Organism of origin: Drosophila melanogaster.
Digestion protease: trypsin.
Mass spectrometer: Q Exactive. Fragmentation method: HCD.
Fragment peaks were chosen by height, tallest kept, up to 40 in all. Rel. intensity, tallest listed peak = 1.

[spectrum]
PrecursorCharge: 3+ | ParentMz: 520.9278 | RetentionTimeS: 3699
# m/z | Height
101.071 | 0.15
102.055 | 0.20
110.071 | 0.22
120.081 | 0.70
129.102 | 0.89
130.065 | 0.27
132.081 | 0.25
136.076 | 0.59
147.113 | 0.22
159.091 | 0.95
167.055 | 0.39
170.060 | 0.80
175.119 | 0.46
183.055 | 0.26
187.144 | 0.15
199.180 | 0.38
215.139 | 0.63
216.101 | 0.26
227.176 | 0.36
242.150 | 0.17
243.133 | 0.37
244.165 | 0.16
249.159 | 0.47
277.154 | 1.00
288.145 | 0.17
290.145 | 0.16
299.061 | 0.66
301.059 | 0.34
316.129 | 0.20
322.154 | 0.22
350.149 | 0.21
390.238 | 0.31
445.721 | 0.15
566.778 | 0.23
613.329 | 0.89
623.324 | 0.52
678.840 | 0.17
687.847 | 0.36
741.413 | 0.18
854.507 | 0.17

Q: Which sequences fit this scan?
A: WELIESLDREDR (prob. 0.99)

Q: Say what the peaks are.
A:
m/z 159.09: immonium W
m/z 623.32: y10++
m/z 175.12: y1+
m/z 687.85: y11++
m/z 566.78: y9++
m/z 102.06: immonium E
m/z 316.13: b2+
m/z 288.15: y4++
m/z 678.84: y11-H2O++
m/z 290.15: y2+
m/z 445.72: y7++

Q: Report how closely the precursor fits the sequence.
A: From the calculated m/z, 520.9266, an error of +2.3 ppm follows.

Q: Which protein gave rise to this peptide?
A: Uncharacterized protein, isoform C (CG31367, A0A0B4KFB8), residues 959 to 970; number of other genes with the same peptide: 2.